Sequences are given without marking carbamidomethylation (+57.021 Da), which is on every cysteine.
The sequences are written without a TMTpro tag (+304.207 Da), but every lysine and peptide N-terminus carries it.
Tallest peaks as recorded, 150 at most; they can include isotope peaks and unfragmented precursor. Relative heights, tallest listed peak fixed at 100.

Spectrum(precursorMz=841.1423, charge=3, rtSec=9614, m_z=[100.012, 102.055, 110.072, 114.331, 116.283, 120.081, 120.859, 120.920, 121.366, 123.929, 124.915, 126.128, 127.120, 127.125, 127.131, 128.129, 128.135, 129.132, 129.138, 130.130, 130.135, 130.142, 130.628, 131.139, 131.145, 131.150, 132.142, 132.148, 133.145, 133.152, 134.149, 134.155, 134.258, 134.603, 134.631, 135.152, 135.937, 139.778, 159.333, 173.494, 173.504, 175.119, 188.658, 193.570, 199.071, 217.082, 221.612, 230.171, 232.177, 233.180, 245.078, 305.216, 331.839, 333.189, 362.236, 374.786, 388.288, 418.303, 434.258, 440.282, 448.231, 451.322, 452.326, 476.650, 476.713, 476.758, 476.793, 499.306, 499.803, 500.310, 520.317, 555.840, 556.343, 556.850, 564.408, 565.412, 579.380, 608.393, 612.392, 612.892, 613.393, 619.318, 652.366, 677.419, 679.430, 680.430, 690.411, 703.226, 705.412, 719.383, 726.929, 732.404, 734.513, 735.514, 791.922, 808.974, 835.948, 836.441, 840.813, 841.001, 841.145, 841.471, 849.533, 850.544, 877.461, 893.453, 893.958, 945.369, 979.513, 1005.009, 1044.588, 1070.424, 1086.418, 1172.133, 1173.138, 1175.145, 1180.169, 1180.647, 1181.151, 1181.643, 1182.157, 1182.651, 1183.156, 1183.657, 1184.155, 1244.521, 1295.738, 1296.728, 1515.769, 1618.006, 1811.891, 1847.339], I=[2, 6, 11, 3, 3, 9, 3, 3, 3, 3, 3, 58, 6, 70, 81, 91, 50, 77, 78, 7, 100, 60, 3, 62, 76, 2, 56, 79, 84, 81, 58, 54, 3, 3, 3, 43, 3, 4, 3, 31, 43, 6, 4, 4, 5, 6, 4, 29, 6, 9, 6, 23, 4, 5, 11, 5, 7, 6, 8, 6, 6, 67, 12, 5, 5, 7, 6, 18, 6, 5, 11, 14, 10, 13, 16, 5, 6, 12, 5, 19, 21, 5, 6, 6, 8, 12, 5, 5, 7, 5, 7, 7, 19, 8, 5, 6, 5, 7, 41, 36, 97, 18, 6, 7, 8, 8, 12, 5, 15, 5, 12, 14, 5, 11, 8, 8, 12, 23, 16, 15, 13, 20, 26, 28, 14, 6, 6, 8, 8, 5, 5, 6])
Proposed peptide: Q(deam)ATVGDVNTDRPGLLDLK
ID confidence: 0.85
Alternative assignments: other, 0.15
Modifications: deamidation on Q1; Chemical formula: C97[13C]14H187N25[15N]4O36; Theoretical neutral mass: 2520.4045 Da; Precursor mass error: +0.2 ppm; Cleavages seen: 7 of 17; Observed mass: 2520.405 Da; Order not shown by the fragments: A2-V4, G5-D6, V7-D10, R11-L15
Interpreted peaks: reporter ion (126.128), reporter ion (127.120), reporter ion (127.125), reporter ion (127.131), reporter ion (128.129), reporter ion (128.135), reporter ion (129.132), reporter ion (129.138), reporter ion (130.130), reporter ion (130.135), reporter ion (130.142), reporter ion (131.139), reporter ion (131.145), reporter ion (131.150), reporter ion (132.142), reporter ion (132.148), reporter ion (133.145), reporter ion (133.152), reporter ion (134.149), reporter ion (134.155), reporter ion (135.152), intact tag (305.216), b1 (434.258), y1 (451.322), y1 13C (452.326), y2 (564.408), y2 13C (565.412), y8 2+ (608.393), a4 (677.419), y3 (679.430), b4 (705.412), prec 3+ (841.145), b6 (877.461), b16 2+ (979.513), y17 2+ (1044.588)

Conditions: Taxon: Mus musculus. The peptides result from digestion with trypsin. Run on Orbitrap Fusion, fragmented with HCD.